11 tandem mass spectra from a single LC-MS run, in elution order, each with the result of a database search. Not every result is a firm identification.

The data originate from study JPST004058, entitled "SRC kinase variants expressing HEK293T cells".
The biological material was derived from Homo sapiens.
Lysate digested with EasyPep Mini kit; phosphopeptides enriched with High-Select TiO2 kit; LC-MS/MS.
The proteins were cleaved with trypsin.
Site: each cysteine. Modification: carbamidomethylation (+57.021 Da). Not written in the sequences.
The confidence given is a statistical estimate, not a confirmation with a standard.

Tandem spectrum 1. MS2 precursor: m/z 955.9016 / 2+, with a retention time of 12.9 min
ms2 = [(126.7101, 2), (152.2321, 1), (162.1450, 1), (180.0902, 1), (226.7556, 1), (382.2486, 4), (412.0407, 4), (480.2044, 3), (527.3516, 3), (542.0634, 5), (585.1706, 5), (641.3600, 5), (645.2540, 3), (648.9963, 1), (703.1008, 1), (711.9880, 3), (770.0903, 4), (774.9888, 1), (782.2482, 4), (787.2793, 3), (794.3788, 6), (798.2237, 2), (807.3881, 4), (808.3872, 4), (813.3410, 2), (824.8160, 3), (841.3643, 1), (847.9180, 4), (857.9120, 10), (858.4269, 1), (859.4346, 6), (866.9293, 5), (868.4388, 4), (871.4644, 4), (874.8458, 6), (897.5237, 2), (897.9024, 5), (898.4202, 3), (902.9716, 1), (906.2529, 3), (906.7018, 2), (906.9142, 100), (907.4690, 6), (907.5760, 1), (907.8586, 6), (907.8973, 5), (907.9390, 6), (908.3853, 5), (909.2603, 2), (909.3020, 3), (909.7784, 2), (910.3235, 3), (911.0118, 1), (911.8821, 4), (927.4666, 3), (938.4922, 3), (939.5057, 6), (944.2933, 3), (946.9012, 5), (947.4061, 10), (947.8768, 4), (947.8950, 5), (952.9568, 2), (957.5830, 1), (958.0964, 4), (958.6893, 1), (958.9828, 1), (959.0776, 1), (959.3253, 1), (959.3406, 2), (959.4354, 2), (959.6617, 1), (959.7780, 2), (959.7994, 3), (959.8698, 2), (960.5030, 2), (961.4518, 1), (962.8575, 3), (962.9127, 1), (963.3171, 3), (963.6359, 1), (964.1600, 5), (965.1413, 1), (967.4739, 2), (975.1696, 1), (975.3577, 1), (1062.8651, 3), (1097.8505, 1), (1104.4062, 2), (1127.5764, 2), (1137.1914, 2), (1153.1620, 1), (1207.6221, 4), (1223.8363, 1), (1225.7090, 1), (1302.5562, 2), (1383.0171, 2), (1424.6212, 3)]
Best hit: RRS(ph)EVVESTTES(ph)QDK - probable, 85%
Chemical formula: C69H121N23O36P2; Cleavages seen: 5 of 14; Protein match: Telomere-associated protein RIF1 (RIF1, Q5UIP0); Measured neutral mass: 1909.789 Da
Assignments:
* 787.2793 = y6
* 975.3577 = y8
* 1104.4062 = y9
* 1302.5562 = y11
* 480.2044 = b3
* 807.3881 = b6
* 1127.5764 = b10-H3PO4
* 906.9142 = parent-H3PO4 2+
* 946.9012 = parent-H2O 2+
* 808.3872 = b6 isotope
* 947.4061 = parent-H2O 2+ isotope

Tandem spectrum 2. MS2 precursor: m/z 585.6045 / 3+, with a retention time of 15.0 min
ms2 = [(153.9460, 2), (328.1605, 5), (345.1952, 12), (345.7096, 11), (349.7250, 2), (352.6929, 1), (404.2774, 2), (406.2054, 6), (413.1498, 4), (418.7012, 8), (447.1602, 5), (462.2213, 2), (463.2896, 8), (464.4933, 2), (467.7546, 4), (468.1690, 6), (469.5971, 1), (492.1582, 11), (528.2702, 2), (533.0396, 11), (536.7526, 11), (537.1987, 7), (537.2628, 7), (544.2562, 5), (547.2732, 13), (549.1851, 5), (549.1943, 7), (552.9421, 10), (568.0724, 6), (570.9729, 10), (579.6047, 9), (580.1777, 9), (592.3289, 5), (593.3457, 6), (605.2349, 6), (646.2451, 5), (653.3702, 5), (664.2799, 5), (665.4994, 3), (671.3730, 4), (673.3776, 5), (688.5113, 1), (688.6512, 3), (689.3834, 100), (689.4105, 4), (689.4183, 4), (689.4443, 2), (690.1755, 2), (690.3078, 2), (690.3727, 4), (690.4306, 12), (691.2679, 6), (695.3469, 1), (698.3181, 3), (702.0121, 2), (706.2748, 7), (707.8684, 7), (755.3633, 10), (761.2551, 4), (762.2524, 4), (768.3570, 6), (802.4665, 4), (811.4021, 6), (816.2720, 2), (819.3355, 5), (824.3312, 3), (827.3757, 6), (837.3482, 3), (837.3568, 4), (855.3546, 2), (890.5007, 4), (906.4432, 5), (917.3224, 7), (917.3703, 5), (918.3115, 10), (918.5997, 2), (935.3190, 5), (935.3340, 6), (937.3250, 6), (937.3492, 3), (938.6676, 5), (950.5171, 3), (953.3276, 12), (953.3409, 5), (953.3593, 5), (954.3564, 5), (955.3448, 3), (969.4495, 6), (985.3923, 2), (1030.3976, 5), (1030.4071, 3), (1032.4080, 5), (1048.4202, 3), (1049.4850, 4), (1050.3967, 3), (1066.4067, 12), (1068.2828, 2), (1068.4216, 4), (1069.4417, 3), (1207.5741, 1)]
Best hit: ENS(ph)RPDSSLPETSKK - likely, 80% / ENSRPDS(ph)SLPETSKK - unlikely, 5%
Too few site-determining ions to place the modification firmly.
Protein match: DNA repair protein XRCC4 (XRCC4, Q13426); Measured neutral mass: 1753.792 Da
Assignments (best match):
* 463.2896 = y4
* 592.3289 = y5
* 689.3834 = y6
* 345.1952 = y6 2+
* 802.4665 = y7
* 953.3409 = b8
* 1066.4067 = b9
* 671.3730 = y6-H2O
* 549.1851 = b4-H2O
* 646.2451 = b5-H2O
* 761.2551 = b6-H2O
* 762.2524 = b6-NH3
* 855.3546 = b8-H3PO4
* 935.3190 = b8-H2O
* 468.1690 = b8-H2O 2+
* 1048.4202 = b9-H2O
* 552.9421 = parent-H3PO4 3+
* 579.6047 = parent-H2O 3+

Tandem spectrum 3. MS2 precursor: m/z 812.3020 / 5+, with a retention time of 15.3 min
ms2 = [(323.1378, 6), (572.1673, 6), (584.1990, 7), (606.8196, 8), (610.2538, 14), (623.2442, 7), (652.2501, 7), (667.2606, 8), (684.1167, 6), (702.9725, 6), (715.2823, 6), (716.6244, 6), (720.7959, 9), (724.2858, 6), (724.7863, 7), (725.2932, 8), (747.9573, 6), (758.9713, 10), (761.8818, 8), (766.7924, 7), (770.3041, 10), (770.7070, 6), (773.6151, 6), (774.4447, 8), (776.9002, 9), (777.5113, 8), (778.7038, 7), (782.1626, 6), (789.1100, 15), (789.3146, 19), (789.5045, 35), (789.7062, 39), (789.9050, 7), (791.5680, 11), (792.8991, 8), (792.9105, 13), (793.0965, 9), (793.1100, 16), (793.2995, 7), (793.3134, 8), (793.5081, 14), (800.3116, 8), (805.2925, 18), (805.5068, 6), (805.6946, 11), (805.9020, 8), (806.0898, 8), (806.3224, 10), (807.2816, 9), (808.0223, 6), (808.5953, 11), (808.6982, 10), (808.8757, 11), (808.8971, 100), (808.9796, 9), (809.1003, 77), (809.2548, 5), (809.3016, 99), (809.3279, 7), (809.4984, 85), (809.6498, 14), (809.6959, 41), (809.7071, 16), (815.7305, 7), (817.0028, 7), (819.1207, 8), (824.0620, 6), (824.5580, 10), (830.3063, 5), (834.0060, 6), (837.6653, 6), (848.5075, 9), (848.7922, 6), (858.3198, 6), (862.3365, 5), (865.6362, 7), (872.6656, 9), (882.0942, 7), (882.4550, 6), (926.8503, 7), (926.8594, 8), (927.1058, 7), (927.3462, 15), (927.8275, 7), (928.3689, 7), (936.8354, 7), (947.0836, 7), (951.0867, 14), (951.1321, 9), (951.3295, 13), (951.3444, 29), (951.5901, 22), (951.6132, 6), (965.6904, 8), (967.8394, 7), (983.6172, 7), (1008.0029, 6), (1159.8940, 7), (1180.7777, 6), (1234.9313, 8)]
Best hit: QKPES(ph)DDDS(ph)DRENKGEDTEM(ox)QNDSFHSDSHMDR - unlikely, 25% / QKPES(ph)DDDSDRENKGEDT(ph)EM(ox)QNDSFHSDSHMDR - unlikely, 10% / QKPES(ph)DDDSDRENKGEDTEM(ox)QNDS(ph)FHSDSHMDR - unlikely, 5%
Too few site-determining ions to place the modification firmly.
Measured neutral mass: 4056.474 Da
Assignments (best match):
* 323.1378 = y5 2+
* 667.2606 = y11 2+
* 724.2858 = y12 2+
* 830.3063 = y7-NH3
* 715.2823 = y12-H2O 2+
* 1159.8940 = b19-NH3 2+
* 808.6982 = parent-H2O 5+
* 808.8971 = parent-NH3 5+
* 724.7863 = y12 2+ isotope
* 725.2932 = y12 2+ 2nd isotope
* 809.1003 = parent-NH3 5+ isotope
* 809.3016 = parent-NH3 5+ 2nd isotope
* 809.4984 = parent-NH3 5+ 3rd isotope

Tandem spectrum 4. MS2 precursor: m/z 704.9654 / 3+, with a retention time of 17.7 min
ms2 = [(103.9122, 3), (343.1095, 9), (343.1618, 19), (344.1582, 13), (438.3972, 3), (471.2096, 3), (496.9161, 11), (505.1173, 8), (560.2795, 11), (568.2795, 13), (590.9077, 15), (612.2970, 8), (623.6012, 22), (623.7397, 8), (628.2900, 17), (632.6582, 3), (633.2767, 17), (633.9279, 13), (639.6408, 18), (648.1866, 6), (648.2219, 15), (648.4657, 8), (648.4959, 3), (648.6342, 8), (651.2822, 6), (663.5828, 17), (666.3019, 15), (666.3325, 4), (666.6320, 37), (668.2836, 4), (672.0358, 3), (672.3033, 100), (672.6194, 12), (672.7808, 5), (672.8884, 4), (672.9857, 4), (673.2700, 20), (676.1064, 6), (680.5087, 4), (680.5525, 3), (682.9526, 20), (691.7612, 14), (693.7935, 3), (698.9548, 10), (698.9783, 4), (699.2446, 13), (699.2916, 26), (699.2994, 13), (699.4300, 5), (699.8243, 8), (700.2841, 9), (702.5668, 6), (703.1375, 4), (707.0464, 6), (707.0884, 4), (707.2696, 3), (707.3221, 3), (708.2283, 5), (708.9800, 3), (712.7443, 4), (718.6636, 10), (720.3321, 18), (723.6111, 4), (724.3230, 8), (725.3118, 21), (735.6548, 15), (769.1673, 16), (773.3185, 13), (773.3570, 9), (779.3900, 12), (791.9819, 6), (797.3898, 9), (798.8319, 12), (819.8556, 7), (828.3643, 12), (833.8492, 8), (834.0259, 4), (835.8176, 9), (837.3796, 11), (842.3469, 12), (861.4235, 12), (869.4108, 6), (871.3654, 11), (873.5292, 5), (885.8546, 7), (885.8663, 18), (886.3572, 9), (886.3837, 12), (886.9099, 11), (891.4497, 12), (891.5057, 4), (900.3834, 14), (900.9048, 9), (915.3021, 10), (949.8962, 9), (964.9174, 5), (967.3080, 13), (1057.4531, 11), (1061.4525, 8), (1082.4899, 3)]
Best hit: DVQSSLTHSSRDS(ph)YRS(ph)K - possible, 55% / DVQSSLTHSSRDS(ph)Y(ph)RSK - unlikely, 10% / DVQSSLTHSSRDSY(ph)RS(ph)K - unlikely, 10% / DVQSSLTHSS(ph)RDSYRS(ph)K - unlikely, 5%
Too few site-determining ions to place the modification firmly.
Protein match: NK-tumor recognition protein (NKTR, P30414); Measured neutral mass: 2111.874 Da
Assignments (best match):
* 633.2767 = y4
* 915.3021 = y6
* 691.7612 = y10 2+
* 798.8319 = y12 2+
* 842.3469 = y13 2+
* 885.8663 = y14 2+
* 949.8962 = y15 2+
* 343.1618 = b3
* 900.3834 = b15 2+
* 900.9048 = y15-H3PO4 2+
* 612.2970 = b6-H2O
* 773.3570 = b14-H3PO4 2+
* 672.3033 = parent-H3PO4 3+
* 698.9548 = parent-H2O 3+
* 699.2916 = parent-NH3 3+

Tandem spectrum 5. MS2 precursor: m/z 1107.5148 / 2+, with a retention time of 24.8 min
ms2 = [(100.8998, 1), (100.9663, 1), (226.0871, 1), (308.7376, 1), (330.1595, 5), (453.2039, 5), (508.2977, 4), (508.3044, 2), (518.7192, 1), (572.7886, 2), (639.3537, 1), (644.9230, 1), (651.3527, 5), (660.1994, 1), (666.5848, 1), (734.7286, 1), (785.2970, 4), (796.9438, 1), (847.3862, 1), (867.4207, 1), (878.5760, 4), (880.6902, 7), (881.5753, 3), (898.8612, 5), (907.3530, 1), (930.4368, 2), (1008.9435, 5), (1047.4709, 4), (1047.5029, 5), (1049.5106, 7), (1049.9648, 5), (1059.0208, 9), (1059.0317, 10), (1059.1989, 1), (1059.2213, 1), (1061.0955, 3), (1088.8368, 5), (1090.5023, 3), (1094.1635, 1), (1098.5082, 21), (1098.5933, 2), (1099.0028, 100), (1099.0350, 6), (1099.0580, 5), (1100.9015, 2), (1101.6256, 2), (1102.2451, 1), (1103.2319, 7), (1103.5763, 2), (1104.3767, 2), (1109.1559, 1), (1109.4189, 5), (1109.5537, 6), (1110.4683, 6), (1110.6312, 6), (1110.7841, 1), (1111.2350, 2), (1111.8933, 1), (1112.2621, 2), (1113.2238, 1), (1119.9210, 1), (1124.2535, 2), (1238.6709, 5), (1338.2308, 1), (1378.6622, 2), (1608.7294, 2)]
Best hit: QVAGDAPVEQATAETAS(ph)PVHR - likely, 80% / QVAGDAPVEQATAET(ph)ASPVHR - unlikely, 10%
Too few site-determining ions to place the modification firmly.
Protein match: Ras-responsive element-binding protein 1 (RREB1, Q92766); Measured neutral mass: 2213.015 Da
Assignments (best match):
* 508.2977 = y4
* 847.3862 = y7
* 1047.4709 = y9
* 867.4207 = b9
* 1378.6622 = y13-H3PO4
* 453.2039 = b5-H2O
* 1049.5106 = b11-NH3
* 1608.7294 = b17-H3PO4
* 1098.5082 = parent-H2O 2+
* 1099.0028 = parent-NH3 2+

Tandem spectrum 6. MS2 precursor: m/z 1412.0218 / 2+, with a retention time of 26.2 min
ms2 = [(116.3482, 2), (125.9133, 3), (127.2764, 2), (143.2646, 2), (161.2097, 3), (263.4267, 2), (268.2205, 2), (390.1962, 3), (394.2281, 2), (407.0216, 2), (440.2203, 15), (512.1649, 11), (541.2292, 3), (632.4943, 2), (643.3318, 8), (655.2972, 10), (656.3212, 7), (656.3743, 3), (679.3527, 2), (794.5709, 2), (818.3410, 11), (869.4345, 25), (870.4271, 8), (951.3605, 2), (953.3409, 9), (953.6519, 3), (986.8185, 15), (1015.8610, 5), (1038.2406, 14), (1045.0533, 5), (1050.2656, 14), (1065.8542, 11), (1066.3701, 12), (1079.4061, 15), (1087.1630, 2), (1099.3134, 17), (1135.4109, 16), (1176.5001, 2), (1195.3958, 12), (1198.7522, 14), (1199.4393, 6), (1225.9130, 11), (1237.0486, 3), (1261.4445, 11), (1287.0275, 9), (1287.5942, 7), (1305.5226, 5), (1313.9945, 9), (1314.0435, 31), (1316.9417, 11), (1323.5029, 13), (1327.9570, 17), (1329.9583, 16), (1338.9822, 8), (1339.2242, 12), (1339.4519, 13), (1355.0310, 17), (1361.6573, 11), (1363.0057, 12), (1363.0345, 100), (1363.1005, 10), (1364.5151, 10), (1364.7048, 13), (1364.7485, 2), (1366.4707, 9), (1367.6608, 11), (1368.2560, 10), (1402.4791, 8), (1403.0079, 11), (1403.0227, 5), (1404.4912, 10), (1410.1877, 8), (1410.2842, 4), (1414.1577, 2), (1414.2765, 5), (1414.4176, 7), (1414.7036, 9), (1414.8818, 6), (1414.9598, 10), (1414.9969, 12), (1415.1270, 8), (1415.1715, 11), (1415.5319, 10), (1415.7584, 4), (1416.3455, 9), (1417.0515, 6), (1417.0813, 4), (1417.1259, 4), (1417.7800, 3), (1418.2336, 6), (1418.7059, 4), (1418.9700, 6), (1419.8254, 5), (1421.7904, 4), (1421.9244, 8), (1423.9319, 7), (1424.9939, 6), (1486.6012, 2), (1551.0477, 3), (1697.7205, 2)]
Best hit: GLMAGGRPEGQYS(ph)EDEDT(ph)DTDEYK - possible, 55% / GLMAGGRPEGQY(ph)SEDEDT(ph)DTDEYK - unlikely, 25%
Too few site-determining ions to place the modification firmly.
Measured neutral mass: 2822.029 Da
Assignments (best match):
* 655.2972 = y5
* 1066.3701 = y8
* 1195.3958 = y9
* 1225.9130 = y20 2+
* 1261.4445 = y21 2+
* 643.3318 = b7
* 869.4345 = b9
* 1135.4109 = b20 2+
* 1338.9822 = b23 2+
* 1329.9583 = b23-H2O 2+
* 1363.0345 = parent-H3PO4 2+
* 1403.0227 = parent-H2O 2+

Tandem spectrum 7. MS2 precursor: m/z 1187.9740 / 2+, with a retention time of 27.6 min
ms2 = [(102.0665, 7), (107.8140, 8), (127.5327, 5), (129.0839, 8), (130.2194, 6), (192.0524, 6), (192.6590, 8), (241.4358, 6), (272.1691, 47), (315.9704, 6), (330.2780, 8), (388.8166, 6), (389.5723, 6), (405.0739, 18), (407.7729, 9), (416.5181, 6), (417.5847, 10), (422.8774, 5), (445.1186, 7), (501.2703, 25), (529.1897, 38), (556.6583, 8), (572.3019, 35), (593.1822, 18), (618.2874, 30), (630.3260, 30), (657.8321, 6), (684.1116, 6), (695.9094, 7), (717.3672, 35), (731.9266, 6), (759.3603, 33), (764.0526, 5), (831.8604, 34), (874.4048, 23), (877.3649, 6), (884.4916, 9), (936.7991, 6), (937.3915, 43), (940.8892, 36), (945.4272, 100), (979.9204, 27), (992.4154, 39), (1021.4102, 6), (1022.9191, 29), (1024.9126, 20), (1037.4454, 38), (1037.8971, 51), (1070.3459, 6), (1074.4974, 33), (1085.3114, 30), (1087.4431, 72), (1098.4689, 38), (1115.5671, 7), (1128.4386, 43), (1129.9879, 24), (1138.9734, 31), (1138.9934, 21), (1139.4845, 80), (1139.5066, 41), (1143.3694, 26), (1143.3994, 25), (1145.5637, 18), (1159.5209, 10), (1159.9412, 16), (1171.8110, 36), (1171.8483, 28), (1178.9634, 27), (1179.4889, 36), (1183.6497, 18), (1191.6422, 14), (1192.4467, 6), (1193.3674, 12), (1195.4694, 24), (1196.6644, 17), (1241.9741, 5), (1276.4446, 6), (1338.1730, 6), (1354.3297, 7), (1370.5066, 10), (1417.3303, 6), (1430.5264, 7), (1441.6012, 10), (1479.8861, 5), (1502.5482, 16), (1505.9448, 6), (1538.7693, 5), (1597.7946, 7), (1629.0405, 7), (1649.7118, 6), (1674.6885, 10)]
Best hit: S(ph)DVSDIGSDNCSLADEEQTPR - likely, 75% / SDVS(ph)DIGSDNCSLADEEQTPR - unlikely, 10%
Too few site-determining ions to place the modification firmly.
Protein match: Brefeldin A-inhibited guanine nucleotide-exchange protein 3 (ARFGEF3, Q5TH69); Measured neutral mass: 2373.933 Da
Assignments (best match):
* 272.1691 = y2
* 501.2703 = y4
* 630.3260 = y5
* 759.3603 = y6
* 874.4048 = y7
* 945.4272 = y8
* 1145.5637 = y10
* 1430.5264 = b13
* 1138.9734 = parent-H3PO4 2+
* 1178.9634 = parent-H2O 2+
* 1139.4845 = parent-H3PO4 2+ isotope

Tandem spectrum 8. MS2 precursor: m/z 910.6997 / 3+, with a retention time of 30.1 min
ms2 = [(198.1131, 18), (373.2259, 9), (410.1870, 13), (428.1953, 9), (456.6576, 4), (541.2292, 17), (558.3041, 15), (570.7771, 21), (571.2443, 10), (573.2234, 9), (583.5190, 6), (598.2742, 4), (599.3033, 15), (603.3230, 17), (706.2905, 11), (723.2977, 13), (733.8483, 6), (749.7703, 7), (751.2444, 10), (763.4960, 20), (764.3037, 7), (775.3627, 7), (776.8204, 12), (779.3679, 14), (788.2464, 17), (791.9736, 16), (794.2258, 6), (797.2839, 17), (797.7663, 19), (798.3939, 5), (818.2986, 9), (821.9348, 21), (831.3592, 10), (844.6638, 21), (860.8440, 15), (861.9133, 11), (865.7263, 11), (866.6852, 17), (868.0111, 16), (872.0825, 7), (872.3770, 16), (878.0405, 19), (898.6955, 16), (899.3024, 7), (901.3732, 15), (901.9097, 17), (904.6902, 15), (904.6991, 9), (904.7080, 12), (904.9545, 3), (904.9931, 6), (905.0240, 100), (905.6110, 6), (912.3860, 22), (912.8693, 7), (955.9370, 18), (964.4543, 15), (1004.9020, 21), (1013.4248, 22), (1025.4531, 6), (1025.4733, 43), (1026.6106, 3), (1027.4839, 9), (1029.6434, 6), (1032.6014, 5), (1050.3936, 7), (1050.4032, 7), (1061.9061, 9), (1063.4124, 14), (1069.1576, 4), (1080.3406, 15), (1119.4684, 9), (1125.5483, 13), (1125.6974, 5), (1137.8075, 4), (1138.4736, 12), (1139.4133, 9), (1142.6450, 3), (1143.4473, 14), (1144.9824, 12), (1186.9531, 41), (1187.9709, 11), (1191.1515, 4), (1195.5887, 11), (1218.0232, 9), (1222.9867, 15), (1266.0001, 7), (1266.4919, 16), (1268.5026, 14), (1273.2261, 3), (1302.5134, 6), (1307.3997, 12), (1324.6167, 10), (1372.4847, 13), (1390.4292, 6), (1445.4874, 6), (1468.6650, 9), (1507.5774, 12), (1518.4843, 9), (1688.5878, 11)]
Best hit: QASASYDS(ph)EEEEEGLPMSYDEKR - possible, 55% / QASASY(ph)DSEEEEEGLPMSYDEKR - unlikely, 30%
Too few site-determining ions to place the modification firmly.
Protein match: Bromodomain-containing protein 3 (BRD3, Q15059); Measured neutral mass: 2729.077 Da
Assignments (best match):
* 1025.4733 = y8
* 1195.5887 = y10
* 1324.6167 = y11
* 1061.9061 = y17 2+
* 1143.4473 = y18 2+
* 1186.9531 = y19 2+
* 1266.0001 = y21 2+
* 868.0111 = y22 3+
* 723.2977 = b7
* 779.3679 = y6-H2O
* 912.3860 = y15-NH3 2+
* 1050.4032 = b10-H3PO4
* 1518.4843 = b13-NH3
* 1688.5878 = b15-NH3
* 878.0405 = parent-H3PO4 3+
* 904.6902 = parent-H2O 3+
* 905.0240 = parent-NH3 3+
* 1266.4919 = y21 2+ isotope

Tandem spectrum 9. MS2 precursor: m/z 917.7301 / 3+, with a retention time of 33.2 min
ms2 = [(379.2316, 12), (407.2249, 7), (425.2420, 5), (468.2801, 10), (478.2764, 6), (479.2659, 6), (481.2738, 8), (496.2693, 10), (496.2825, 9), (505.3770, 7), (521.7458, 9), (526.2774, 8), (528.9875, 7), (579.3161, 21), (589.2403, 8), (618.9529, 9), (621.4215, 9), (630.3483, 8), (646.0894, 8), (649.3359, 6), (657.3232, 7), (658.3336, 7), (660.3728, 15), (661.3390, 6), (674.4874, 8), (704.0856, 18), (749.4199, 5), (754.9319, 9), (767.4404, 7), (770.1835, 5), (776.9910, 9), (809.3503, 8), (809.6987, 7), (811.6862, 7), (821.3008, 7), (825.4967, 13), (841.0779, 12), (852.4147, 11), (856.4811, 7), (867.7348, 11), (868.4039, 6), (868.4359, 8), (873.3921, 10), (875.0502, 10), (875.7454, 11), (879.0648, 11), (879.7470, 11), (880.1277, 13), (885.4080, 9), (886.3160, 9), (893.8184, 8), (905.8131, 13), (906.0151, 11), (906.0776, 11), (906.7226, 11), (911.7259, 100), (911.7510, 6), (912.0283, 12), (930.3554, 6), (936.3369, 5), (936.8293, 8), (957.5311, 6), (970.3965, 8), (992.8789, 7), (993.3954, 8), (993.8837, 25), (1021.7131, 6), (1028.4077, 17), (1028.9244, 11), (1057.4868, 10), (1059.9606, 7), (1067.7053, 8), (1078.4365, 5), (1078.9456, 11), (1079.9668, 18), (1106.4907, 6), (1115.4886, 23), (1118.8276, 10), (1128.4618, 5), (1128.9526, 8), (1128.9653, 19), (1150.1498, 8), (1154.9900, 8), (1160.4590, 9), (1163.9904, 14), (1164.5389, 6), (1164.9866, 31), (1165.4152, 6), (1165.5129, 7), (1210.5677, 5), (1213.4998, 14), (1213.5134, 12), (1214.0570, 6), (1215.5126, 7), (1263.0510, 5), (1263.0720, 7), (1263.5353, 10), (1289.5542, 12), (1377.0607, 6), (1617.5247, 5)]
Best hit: EPVVATVALTEARDSDS(ph)S(ph)DTDEKR - possible, 40% / EPVVATVALTEARDS(ph)DSS(ph)DTDEKR - unlikely, 15% / EPVVATVALTEARDSDS(ph)SDT(ph)DEKR - unlikely, 10% / EPVVATVALTEARDS(ph)DSSDT(ph)DEKR - unlikely, 5%
Too few site-determining ions to place the modification firmly.
Measured neutral mass: 2750.168 Da
Assignments (best match):
* 930.3554 = y7
* 821.3008 = y13 2+
* 936.3369 = y15 2+
* 992.8789 = y16 2+
* 1028.4077 = y17 2+
* 1128.4618 = y19 2+
* 1163.9904 = y20 2+
* 1213.5134 = y21 2+
* 809.3503 = y21 3+
* 1263.0510 = y22 2+
* 425.2420 = b4
* 496.2825 = b5
* 767.4404 = b8
* 1160.4590 = b21 2+
* 1028.9244 = y18-H3PO4 2+
* 1154.9900 = y20-H2O 2+
* 1164.5389 = y21-H3PO4 2+
* 1214.0570 = y22-H3PO4 2+
* 407.2249 = b4-H2O
* 478.2764 = b5-H2O
* 579.3161 = b6-H2O
* 749.4199 = b8-H2O
* 660.3728 = b13-H2O 2+
* 911.7259 = parent-H2O 3+

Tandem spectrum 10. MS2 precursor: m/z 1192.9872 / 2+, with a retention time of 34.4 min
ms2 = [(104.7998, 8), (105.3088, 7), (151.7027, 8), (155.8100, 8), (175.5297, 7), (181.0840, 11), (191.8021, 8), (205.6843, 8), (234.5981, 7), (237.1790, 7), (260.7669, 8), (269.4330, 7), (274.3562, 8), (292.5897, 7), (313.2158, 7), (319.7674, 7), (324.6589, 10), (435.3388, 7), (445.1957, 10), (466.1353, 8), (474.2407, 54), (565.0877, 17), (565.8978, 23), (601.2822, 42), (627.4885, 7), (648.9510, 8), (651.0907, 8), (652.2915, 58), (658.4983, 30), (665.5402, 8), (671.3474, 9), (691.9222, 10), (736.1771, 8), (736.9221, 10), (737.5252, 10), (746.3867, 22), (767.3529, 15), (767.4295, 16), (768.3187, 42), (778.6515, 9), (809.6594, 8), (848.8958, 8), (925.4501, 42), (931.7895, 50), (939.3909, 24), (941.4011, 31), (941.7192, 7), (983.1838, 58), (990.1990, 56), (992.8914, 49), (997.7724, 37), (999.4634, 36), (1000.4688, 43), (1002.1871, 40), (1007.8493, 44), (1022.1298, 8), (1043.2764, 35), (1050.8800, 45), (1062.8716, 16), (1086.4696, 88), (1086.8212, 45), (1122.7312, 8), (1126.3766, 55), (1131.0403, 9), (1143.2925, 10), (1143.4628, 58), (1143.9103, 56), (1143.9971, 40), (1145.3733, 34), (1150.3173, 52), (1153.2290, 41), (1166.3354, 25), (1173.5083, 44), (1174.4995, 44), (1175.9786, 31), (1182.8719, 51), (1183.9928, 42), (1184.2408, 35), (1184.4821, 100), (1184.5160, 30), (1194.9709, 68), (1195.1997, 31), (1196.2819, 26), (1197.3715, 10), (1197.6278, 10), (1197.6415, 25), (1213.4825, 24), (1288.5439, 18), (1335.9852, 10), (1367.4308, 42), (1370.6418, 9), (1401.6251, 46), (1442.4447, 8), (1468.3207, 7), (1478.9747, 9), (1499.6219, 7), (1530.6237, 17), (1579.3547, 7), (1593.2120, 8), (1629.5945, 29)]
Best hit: S(ph)ALEAESESLDSFTADSDSTSR - possible, 50% / SALEAES(ph)ESLDSFTADSDSTSR - unlikely, 20% / SALEAESES(ph)LDSFTADSDSTSR - unlikely, 20%
Too few site-determining ions to place the modification firmly.
Protein match: Synaptotagmin-like protein 4 (SYTL4, Q96C24); Measured neutral mass: 2383.960 Da
Assignments (best match):
* 652.2915 = y6
* 939.3909 = y9
* 1086.4696 = y10
* 1173.5083 = y11
* 1288.5439 = y12
* 1401.6251 = y13
* 999.4634 = b10-H3PO4
* 1143.9971 = parent-H3PO4 2+
* 1183.9928 = parent-H2O 2+
* 1184.4821 = parent-NH3 2+
* 1000.4688 = b10-H3PO4 isotope

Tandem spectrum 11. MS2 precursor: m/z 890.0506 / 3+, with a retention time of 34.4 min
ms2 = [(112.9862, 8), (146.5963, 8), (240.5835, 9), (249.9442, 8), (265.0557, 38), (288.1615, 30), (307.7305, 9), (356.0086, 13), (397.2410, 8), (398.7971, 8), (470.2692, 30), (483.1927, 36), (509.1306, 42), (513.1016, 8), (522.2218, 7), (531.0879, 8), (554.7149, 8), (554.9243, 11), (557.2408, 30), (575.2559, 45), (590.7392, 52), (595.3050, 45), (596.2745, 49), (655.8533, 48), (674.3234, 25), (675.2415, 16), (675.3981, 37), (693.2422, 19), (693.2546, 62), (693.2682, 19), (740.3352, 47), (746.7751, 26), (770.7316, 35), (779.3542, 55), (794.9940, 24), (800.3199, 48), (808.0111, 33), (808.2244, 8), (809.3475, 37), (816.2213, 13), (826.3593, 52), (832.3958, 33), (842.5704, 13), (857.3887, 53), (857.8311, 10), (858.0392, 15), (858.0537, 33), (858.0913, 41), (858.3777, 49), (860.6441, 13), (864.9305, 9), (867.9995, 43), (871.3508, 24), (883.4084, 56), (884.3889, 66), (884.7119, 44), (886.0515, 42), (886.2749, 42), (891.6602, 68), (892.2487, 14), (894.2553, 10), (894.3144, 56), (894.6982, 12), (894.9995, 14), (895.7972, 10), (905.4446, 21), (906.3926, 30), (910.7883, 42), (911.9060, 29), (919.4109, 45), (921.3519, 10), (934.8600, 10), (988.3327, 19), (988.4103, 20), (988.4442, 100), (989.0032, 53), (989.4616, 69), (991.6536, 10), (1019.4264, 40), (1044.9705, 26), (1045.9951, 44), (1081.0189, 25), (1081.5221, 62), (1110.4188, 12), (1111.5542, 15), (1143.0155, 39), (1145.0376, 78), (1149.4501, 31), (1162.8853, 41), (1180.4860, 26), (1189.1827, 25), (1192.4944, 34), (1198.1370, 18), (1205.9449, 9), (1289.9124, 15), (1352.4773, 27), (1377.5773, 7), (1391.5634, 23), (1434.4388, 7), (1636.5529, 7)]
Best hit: S(ph)PDEALPGGLSGCSSGSGHSPYALER - possible, 60%
Measured neutral mass: 2667.130 Da
Assignments:
* 674.3234 = y13 2+
* 826.3593 = y16 2+
* 988.4442 = y20 2+
* 1145.0376 = y23 2+
* 265.0557 = b2
* 509.1306 = b4
* 693.2546 = b6
* 470.2692 = y4-H2O
* 675.2415 = b6-H2O
* 911.9060 = b20-H3PO4 2+
* 857.3887 = parent-H3PO4 3+
* 884.3889 = parent-NH3 3+